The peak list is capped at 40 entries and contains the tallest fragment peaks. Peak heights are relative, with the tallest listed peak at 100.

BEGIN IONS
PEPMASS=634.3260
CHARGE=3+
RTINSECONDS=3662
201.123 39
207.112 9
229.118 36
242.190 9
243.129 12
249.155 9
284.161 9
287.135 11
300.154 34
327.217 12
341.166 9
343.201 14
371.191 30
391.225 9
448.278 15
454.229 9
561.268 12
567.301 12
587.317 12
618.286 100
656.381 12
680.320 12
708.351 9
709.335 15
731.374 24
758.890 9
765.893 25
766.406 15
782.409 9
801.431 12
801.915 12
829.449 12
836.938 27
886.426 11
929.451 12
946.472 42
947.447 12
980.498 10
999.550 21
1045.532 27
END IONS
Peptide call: DLAALEDKVNTLGGEAER [very high]
Modifications: none; Calculated monoisotopic mass: 1899.9538 Da; Mass error: +1.3 ppm; Backbone bonds with an ion: 9 of 17; Neutral mass: 1899.956 Da
Annotated peaks: 561.268 y(5); 618.286 y(6); 731.374 y(7); 946.472 y(9); 1045.532 y(10); 587.317 y(11)^2+; 765.893 y(14)^2+; 836.938 y(16)^2+; 229.118 b(2); 300.154 b(3); 371.191 b(4); 287.135 y(2)-NH3; 201.123 a(2); 343.201 a(4)

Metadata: Taxon: Oncorhynchus mykiss. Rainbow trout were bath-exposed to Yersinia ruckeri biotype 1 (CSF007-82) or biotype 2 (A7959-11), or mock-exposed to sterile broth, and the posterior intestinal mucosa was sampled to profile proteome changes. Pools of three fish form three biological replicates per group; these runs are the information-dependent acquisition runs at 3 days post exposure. Conditions of this sample: material: posterior intestinal mucosa; treatment: Yersinia ruckeri biotype 1 (CSF007-82) bath exposure; time: 3 days post exposure; extract: FASP tryptic digest. The digestion used trypsin. Spectra were acquired on TripleTOF 5600.